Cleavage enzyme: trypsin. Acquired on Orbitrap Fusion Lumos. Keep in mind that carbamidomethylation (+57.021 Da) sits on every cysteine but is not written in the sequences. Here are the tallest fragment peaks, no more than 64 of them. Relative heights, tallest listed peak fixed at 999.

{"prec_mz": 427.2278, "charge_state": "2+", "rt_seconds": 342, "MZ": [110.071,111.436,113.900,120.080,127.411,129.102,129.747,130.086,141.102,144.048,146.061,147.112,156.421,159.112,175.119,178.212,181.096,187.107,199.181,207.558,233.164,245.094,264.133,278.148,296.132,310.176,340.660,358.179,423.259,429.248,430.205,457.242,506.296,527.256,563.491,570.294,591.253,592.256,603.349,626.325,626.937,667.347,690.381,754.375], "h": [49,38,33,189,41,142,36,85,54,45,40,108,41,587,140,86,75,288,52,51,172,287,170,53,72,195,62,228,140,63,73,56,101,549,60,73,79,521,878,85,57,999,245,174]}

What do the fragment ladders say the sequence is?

Neutral precursor mass: 852.441 Da, from m/z 427.2278 at charge 2+.

The y ions, taken from the C-terminus, build up from water plus a proton (19.018):
y1 147.112: +128.094 = K
y2 310.176: +163.064 = Y
y3 423.259: +113.083 = L/I
y4 570.294: +147.035 = M(+15.99)
y5 667.347: +97.053 = P
y6 754.375: +87.028 = S
From the final y ion to the full peptide (MH+): 99.07 = V

Spectrum assigned to VSPM[+15.9949]LYK (calc. 852.442 Da). Caveat: nothing in these steps tells L from I.

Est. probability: 99%
Matched peaks:
667.35 → y5
603.35 → y5-CH4SO
159.11 → a2
187.11 → b2
690.38 → y6-CH4SO
358.18 → int. PM[+15.9949]L
310.18 → y2
754.38 → y6
129.10 → y1-H2O
423.26 → y3
147.11 → y1
506.30 → y4-CH4SO
130.09 → y1-NH3
570.29 → y4